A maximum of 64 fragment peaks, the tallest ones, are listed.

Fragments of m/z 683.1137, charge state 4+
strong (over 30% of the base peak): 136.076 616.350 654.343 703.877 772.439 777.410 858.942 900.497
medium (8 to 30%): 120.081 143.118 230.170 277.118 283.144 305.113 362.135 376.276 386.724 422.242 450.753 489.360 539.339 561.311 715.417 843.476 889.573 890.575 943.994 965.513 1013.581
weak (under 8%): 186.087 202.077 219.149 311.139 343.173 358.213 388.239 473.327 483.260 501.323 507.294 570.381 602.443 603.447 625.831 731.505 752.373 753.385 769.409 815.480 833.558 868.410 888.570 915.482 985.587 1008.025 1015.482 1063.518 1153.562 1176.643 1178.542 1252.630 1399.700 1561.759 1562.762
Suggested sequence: (tmt)-TGLDVGAGIYFVGERPVDDYK(tmt)
Posterior probability: 90%
Modified residues: a TMT 6/10/11-plex tag on the N-terminus and a TMT 6/10/11-plex tag on K21 | Molecular formula: C119[13C]8H195N27[15N]2O37 | Monoisotopic mass: 2728.4478 Da | Error: -8.1 ppm | Cleavages seen: 16 of 20 | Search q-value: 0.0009 | Peptide ends: one end was not made by the enzyme | Stretches of unproven order: T1-G2, P16-D19
Fragment matches: 120.081 imm F | 136.076 imm Y | 186.087 internal-GAG | 230.170 whole tag | 283.144 internal-YF-CO | 311.139 internal-YF | 343.173 internal-GER | 376.276 y1 | 388.239 b2 | 473.327 a3 | 483.260 y6^2 | 501.323 b3 | 539.339 y2 | 561.311 y7^2 | 616.350 b4 | 625.831 y8^2 | 654.343 y9^2 | 703.877 y10^2 | 715.417 b5 | 752.373 y4-NH3 | 772.439 b6 | 777.410 y11^2 | 815.480 a7 | 843.476 b7 | 858.942 y12^2 | 900.497 b8 | 915.482 y13^2 | 943.994 y14^2 | 965.513 y6 | 985.587 a9 | 1008.025 y16^2 | 1013.581 b9 | 1176.643 b10

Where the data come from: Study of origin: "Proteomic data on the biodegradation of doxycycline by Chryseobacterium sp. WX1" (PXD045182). The sample was sourced from Chryseobacterium sp. P567. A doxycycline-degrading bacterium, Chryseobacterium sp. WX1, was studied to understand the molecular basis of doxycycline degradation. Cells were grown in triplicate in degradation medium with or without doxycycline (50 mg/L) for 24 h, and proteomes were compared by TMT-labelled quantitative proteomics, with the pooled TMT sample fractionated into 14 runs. Experimental condition: strain: WX1; material: cells; time: 24 h; medium: doxycycline degradation medium. Digestion of the proteins employed trypsin. Data were collected with HCD fragmentation on Orbitrap Exploris 480.